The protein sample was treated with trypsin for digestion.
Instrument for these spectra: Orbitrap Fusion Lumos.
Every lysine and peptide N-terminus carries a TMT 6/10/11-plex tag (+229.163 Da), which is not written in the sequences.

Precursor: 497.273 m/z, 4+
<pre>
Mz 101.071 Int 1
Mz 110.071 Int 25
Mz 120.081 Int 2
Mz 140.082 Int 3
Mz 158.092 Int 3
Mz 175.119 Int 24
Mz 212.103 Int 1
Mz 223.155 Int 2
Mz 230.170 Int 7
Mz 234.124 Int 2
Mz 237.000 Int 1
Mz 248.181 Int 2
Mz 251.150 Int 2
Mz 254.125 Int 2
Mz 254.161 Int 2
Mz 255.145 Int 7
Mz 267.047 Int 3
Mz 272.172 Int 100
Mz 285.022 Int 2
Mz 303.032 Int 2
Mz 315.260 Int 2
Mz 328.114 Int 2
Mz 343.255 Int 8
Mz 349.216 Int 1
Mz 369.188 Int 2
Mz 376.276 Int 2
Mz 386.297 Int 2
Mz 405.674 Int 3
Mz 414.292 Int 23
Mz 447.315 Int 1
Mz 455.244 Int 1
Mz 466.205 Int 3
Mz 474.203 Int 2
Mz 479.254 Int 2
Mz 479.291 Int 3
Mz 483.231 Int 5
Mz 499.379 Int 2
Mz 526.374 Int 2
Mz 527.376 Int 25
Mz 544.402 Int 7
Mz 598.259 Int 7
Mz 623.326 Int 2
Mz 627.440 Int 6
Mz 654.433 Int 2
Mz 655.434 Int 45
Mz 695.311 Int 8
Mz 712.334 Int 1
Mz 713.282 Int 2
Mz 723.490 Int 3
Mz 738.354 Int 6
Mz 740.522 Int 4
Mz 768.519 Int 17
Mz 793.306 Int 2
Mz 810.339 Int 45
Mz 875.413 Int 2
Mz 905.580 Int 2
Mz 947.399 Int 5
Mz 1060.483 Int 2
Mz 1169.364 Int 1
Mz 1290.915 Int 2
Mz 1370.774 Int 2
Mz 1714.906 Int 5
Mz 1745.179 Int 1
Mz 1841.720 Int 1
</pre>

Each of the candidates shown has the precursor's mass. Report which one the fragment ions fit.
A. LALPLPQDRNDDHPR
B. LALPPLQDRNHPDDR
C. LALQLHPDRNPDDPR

C

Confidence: 99%
Ion assignments: 175.119 -> y1, 272.172 -> y2, 343.255 -> b1, 414.292 -> b2, 527.376 -> b3, 655.434 -> b4, 768.519 -> b5, 905.580 -> b6, 1714.906 -> b13, 158.092 -> y1-NH3, 254.161 -> y2-H2O, 255.145 -> y2-NH3, 369.188 -> y3-H2O, 695.311 -> y6-H2O, 1370.774 -> b10-NH3, 315.260 -> a1, 386.297 -> a2, 499.379 -> a3, 627.440 -> a4, 740.522 -> a5, 212.103 -> int NP, 223.155 -> int LH-CO, 251.150 -> int LH, 328.114 -> int PDD, 483.231 -> int PDRN, 101.071 -> imm(Q), 110.071 -> imm(H), 230.170 -> intact tag